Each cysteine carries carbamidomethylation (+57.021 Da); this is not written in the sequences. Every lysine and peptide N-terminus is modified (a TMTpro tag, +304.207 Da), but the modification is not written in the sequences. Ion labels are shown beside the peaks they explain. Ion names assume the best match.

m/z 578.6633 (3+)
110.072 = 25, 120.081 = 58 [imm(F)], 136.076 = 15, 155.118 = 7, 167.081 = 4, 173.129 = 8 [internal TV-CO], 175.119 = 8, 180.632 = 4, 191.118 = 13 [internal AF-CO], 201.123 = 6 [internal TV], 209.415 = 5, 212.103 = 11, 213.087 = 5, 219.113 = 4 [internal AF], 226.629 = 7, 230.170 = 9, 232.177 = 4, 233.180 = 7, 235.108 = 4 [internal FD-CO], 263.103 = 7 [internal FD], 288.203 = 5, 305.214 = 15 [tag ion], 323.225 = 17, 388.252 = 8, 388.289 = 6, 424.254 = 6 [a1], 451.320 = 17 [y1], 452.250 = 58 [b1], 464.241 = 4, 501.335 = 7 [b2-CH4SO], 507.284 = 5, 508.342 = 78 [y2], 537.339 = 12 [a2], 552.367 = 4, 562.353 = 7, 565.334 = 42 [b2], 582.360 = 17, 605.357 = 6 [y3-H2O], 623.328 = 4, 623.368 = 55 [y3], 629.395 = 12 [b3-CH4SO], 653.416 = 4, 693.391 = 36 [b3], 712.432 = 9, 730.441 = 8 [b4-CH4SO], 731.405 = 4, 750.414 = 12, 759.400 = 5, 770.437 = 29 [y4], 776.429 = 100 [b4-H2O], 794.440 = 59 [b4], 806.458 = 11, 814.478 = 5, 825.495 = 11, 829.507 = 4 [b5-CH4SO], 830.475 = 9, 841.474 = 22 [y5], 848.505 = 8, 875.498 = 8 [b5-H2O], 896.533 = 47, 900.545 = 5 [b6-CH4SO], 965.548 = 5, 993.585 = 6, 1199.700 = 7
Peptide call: M[+15.9949]LQTVAFDGK
Confidence: high
Other possibilities: none
Theoretical neutral mass: 1732.9679 Da; Bond coverage: 9 of 9; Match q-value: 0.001; Precursor neutral mass: 1732.968 Da; Order not fixed by the main ion series: none

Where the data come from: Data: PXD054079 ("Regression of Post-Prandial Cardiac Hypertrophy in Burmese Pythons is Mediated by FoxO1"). Sample: Python bivittatus. Sample details: material: heart ventricle tissue; mixed: pooled feeding timepoints (TMT multiplex). Protease for the digest: trypsin. The spectra were recorded on Q Exactive HF-X. The peak lists were processed by MaxQuant, which moves fragments of known charge to their 1+ m/z.